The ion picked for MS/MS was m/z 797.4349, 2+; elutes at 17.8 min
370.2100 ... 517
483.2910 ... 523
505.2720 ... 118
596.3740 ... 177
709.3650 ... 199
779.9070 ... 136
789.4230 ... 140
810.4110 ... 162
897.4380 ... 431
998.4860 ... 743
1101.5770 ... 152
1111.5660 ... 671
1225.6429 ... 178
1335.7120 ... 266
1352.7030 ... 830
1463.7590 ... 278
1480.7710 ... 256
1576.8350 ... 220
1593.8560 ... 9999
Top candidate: IQQILTSTGFSDKR (high)
Modified residues: none
Theoretical neutral mass: 1592.8522 Da
Error: +1.9 ppm
Bonds covered: 9 of 13
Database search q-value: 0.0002
Protein's organism: Homo sapiens
Neutral mass: 1592.855 Da
Assigned peaks:
370.2100	b3
483.2910	b4
505.2720	y4
596.3740	b5
709.3650	y6
810.4110	y7
897.4380	y8
998.4860	y9
1111.5660	y10
1352.7030	y12
1463.7590	y13-NH3
1480.7710	y13
1593.8560	parent

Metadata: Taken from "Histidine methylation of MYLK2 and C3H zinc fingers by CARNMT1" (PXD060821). The study's record names Caenorhabditis elegans and Homo sapiens. Experimental condition: strain: Flp-In T-REx 293 (HEK293-derived). The peptides result from digestion with trypsin. Instrument of acquisition: timsTOF Pro.